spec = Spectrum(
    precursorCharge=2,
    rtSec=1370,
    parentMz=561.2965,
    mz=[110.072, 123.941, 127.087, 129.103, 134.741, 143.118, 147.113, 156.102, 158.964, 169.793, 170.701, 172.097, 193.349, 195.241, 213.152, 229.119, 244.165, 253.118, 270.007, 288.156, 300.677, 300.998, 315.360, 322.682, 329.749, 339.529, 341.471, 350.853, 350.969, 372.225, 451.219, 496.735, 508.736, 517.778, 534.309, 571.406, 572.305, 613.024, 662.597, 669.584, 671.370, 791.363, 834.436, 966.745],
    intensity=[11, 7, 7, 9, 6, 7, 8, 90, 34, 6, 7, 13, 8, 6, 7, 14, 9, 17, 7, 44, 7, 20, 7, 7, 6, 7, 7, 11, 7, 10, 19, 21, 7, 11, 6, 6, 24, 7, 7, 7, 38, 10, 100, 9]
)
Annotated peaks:
* 834.436 = y8+
* 288.156 = b2+
* 671.370 = y7+
* 572.305 = y6+
* 451.219 = b3+
* 517.778 = y9++
* 372.225 = y4+
* 129.103 = y1-H2O+
* 244.165 = y2+
* 147.113 = y1+
Ranked matches:
* SK[Lactyl]YVAEAGPK (90%)
Formula: C50H80N12O17; Monoisotopic mass: 1120.5764 Da; Precursor error: +1.8 ppm; Explained intensity: 40%; Cleavages seen: 7 of 9; Termini: one end was not made by the enzyme; Order taken from the database: A5-E6, A7-G8

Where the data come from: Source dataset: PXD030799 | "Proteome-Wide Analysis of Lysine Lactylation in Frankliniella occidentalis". This sample is of Frankliniella sp. BIOUG14947-G11 origin. Experimental condition: material: whole insect; extract: anti-lactyllysine immunoaffinity enrichment. The digest was prepared with trypsin. MS instrument: Q Exactive HF | fragmentation: HCD.